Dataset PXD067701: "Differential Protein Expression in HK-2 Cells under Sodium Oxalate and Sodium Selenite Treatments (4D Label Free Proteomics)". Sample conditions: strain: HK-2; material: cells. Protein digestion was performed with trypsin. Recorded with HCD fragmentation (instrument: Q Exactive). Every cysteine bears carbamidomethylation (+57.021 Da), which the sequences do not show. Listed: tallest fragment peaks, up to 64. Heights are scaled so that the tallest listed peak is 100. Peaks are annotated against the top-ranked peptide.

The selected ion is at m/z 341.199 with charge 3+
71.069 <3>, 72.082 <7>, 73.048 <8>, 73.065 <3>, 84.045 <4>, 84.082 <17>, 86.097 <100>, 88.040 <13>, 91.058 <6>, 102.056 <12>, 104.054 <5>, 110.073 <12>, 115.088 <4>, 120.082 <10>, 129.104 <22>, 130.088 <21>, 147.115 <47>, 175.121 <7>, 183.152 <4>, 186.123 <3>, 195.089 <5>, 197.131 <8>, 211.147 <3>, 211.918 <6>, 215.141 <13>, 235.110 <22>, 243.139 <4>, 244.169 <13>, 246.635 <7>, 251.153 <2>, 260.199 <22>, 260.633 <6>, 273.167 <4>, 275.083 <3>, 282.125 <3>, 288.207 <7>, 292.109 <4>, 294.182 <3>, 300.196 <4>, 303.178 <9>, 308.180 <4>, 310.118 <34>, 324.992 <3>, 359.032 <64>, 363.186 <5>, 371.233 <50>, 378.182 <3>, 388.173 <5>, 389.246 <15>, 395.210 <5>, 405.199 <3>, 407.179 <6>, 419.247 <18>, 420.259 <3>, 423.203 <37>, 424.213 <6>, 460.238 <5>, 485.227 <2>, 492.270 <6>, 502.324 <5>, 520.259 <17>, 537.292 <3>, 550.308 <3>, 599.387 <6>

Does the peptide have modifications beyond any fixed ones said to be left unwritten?
Modifications to report: none.

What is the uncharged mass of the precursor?
Taking the proton mass 1.00728 off the m/z and then multiplying by 3 gives 1020.575 Da.

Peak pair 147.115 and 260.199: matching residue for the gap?
gap=113.084; residue=leucine or isoleucine (L/I); residue mass=113.084

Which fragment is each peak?
84.045: Imm-E-H2O, 84.082: Imm-K-NH3, 86.097: Imm-L/I, 88.040: a(1), 102.056: Imm-E, 110.073: Imm-H, 129.104: y(1)-H2O, 130.088: y(1)-NH3, 147.115: y(1), 183.152: internal LP-CO, 186.123: y(3)-H2O++, 195.089: internal GH, 211.147: internal LP, 215.141: internal IE-CO, 243.139: internal IE, 251.153: internal HL, 260.199: y(2), 260.633: b(5)++, 282.125: a(3), 292.109: b(3)-H2O, 300.196: y(5)++, 310.118: b(3), 371.233: y(3)-H2O, 389.246: y(3), 395.210: a(4), 405.199: b(4)-H2O, 423.203: b(4), 502.324: y(4), 520.259: b(5), 599.387: y(5)

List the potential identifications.
DGHLPIEIK, probability 99%

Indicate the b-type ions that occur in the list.
b3, b4 and b5.

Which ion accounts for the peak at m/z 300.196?
The peak at m/z 300.196 belongs to y(5)++, i.e. the last 5 residues (PIEIK), charge 2+.

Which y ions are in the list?
y1, y2, y3, y4 and y5.